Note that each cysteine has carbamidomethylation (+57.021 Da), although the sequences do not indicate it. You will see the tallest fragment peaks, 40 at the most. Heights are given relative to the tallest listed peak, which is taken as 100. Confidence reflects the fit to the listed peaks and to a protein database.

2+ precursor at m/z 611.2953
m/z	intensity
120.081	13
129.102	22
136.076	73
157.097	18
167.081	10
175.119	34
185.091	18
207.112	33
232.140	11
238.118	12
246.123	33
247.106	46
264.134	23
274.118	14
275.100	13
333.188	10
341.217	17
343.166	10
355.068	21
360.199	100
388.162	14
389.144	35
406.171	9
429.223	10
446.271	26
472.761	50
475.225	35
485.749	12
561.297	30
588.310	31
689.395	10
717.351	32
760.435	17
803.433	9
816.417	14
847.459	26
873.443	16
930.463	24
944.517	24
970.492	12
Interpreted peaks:
175.119,y1
232.140,y2
360.199,y3
475.225,y4
588.310,y5
717.351,y6
816.417,y7
930.463,y8
406.171,b3
274.118,b2-H2O
275.100,b2-NH3
388.162,b3-H2O
389.144,b3-NH3
264.134,a2
136.076,Y immonium
Putative peptide: QYNVELN[Deamidated]QGR
Match confidence: near certain, 99%
Modifications: deamidation on N7 | Formula: C51H80N16O19 | Theoretical neutral mass: 1220.5786 Da | Matched intensity: 48% | Bond coverage: 8 of 9 | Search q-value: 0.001 | Protein match: Protein fucoxanthin chlorophyll a/c protein (PTTT1_LOCUS16897, A0A8J9S4P9)

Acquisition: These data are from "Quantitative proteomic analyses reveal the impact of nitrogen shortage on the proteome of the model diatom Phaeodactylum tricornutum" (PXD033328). Sample source (organism): Phaeodactylum tricornutum. Experimental condition: strain: Pt1 CCMP2561; material: cells; time: 7 days. Protease: trypsin. The peptide ions were fragmented by HCD; the mass spectrometer was Q Exactive HF.